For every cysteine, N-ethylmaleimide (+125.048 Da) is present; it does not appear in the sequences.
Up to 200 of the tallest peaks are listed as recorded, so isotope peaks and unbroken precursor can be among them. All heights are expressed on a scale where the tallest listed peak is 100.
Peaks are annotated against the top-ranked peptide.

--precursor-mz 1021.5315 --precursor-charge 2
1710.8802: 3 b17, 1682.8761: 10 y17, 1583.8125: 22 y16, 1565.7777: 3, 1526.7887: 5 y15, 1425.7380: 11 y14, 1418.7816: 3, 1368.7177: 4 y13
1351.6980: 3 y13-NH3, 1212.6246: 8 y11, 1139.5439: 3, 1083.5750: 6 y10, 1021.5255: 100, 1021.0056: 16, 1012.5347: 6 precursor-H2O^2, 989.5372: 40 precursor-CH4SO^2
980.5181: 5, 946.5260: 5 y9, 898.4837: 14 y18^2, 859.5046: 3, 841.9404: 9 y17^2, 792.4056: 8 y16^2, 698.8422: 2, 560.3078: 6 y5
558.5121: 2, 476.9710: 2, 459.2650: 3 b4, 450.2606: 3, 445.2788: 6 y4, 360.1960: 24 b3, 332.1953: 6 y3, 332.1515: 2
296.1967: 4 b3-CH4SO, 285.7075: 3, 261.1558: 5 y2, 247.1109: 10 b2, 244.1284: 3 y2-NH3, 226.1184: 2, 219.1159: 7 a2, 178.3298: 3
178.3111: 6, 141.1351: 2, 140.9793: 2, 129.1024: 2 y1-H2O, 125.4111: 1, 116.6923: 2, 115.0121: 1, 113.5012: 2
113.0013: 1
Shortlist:
#1 M[+15.9949]VLVGTGGVEHSSLVDLANK	99%
Modified residues: oxidation on M1; Calculated mass: 2041.0514 Da; Precursor error: -1.4 ppm; Share of listed intensity explained: 57%; Bond coverage: 13 of 19; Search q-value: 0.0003; Precursor neutral mass: 2041.048 Da

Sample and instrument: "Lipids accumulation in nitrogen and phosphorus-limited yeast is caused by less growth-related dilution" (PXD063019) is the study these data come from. Species listed for the study: Yarrowia lipolytica and Rhodotorula toruloides. The sample: strain: IFO0880; material: cells; method: label-free data-dependent acquisition, Orbitrap Fusion Lumos. Peptides were generated by digestion with trypsin. These are HCD spectra.